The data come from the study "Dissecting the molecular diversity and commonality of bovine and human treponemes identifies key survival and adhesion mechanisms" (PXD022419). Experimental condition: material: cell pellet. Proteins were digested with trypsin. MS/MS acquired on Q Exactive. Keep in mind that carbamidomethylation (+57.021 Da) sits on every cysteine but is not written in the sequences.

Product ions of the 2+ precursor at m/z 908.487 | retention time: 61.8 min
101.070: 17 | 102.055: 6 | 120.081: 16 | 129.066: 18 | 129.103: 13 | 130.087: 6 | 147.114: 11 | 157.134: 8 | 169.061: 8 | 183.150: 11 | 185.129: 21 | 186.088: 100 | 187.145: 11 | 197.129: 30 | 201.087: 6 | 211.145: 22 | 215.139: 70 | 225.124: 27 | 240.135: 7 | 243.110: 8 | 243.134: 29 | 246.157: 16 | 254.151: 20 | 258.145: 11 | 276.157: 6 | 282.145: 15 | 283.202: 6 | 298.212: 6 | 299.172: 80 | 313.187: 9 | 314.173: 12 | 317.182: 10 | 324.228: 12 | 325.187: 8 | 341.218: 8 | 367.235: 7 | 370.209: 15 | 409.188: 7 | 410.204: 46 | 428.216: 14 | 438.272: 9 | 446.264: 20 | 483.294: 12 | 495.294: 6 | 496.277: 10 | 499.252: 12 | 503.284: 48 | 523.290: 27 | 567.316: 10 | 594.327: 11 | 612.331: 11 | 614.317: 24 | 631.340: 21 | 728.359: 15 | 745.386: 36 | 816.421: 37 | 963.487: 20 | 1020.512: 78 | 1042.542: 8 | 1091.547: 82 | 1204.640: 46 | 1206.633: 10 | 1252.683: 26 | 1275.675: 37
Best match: EIGQLALAGFANQGGLEK (99%)
Bond coverage: 14 of 17
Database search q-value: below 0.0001
From protein: Flagellar hook protein FlgE (flgE, Q56326)
Position in protein: 370-387
Observed mass: 1814.959 Da
Order taken from the database: E1-I2, G3-Q4, G15-L16
Peaks accounted for:
  147.114 y1+
  276.157 y2+
  446.264 y4+
  503.284 y5+
  631.340 y6+
  745.386 y7+
  816.421 y8+
  963.487 y9+
  1020.512 y10+
  1091.547 y11+
  1204.640 y12+
  1275.675 y13+
  243.134 b2+
  428.216 b4+
  612.331 b6+
  129.103 y1-H2O+
  130.087 y1-NH3+
  258.145 y2-H2O+
  614.317 y6-NH3+
  728.359 y7-NH3+
  225.124 b2-H2O+
  282.145 b3-H2O+
  410.204 b4-H2O+
  523.290 b5-H2O+
  594.327 b6-H2O+
  102.055 a1+
  215.139 a2+
  129.066 internal-AG
  157.134 internal-LA-CO
  185.129 internal-LA
  186.088 internal-GQ
  243.110 internal-NQ
  298.212 internal-LAL
  299.172 internal-IGQ
  313.187 internal-QLA
  370.209 internal-GQLA
  101.070 imm. Q
  120.081 imm. F